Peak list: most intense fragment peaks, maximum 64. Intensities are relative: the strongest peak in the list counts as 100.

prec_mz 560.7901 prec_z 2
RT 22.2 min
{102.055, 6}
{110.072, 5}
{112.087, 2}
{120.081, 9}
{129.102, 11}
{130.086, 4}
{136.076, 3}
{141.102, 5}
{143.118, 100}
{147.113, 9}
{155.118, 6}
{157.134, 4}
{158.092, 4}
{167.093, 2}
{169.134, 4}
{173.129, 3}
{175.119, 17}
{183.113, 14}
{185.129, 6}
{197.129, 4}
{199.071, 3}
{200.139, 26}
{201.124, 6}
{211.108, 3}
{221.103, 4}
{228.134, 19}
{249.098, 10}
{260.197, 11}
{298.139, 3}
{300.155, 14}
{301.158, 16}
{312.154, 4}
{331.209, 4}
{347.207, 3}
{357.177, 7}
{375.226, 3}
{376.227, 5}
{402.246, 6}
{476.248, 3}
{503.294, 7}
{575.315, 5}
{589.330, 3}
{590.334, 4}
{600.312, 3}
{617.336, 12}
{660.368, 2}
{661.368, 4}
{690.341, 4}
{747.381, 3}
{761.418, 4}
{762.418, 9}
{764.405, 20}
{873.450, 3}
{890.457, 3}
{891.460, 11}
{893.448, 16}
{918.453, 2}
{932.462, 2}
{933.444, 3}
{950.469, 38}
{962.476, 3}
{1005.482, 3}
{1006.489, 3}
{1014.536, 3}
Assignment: (+57.02)-LGEFNTAGVR, 0.80
Neutral mass: 1119.566 Da
Assignments:
{102.055, 6} imm. E
{110.072, 5} n/a
{112.087, 2} imm. R-17
{120.081, 9} imm. F
{129.102, 11} n/a
{130.086, 4} n/a
{136.076, 3} n/a
{141.102, 5} n/a
{143.118, 100} a1
{147.113, 9} n/a
{155.118, 6} n/a
{157.134, 4} n/a
{158.092, 4} y1-17
{167.093, 2} n/a
{169.134, 4} n/a
{173.129, 3} n/a
{175.119, 17} y1
{183.113, 14} n/a
{185.129, 6} n/a
{197.129, 4} n/a
{199.071, 3} n/a
{200.139, 26} a2
{201.124, 6} n/a
{211.108, 3} n/a
{221.103, 4} n/a
{228.134, 19} b2
{249.098, 10} n/a
{260.197, 11} n/a
{298.139, 3} n/a
{300.155, 14} n/a
{301.158, 16} n/a
{312.154, 4} n/a
{331.209, 4} y3
{347.207, 3} n/a
{357.177, 7} b3
{375.226, 3} n/a
{376.227, 5} n/a
{402.246, 6} y4
{476.248, 3} n/a
{503.294, 7} y5
{575.315, 5} n/a
{589.330, 3} n/a
{590.334, 4} n/a
{600.312, 3} y6-17
{617.336, 12} y6
{660.368, 2} n/a
{661.368, 4} n/a
{690.341, 4} n/a
{747.381, 3} y7-17
{761.418, 4} n/a
{762.418, 9} n/a
{764.405, 20} y7
{873.450, 3} n/a
{890.457, 3} n/a
{891.460, 11} n/a
{893.448, 16} y8
{918.453, 2} n/a
{932.462, 2} y9-18
{933.444, 3} y9-17
{950.469, 38} y9
{962.476, 3} n/a
{1005.482, 3} n/a
{1006.489, 3} n/a
{1014.536, 3} n/a

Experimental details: Origin (species): Methylomonas sp. Conditions of this sample: strain: DH-1; material: cells; medium: nitrate mineral salts medium with 20% methane. Protease for the digest: trypsin. The instrument in this experiment was Q Exactive Plus; ions were fragmented by HCD.